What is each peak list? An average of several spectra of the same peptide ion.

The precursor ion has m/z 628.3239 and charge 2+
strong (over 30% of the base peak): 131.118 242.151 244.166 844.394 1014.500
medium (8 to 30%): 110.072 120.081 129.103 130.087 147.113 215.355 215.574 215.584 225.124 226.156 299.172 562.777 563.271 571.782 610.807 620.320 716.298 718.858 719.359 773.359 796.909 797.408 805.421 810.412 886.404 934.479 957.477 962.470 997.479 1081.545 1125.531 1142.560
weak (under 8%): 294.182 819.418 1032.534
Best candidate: LQGIAQQNSFK with a sodium ion in place of a proton (+21.982 Da) (unlocalised)
Confidence: 0.99
Runners-up: none
Annotation: 120.081 = imm F; 225.124 = b2-NH3; 242.151 = b2; 299.172 = b3; 562.777 = y10-H2O++; 563.271 = y10-NH3++; 571.782 = y10++; 773.359 = y6; 844.394 = y7; 957.477 = y8; 997.479 = y9-NH3; 1014.500 = y9; 1125.531 = y10-NH3; 1142.560 = y10

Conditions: Sampled organism(s): Escherichia coli. Fragmentation was carried out by HCD.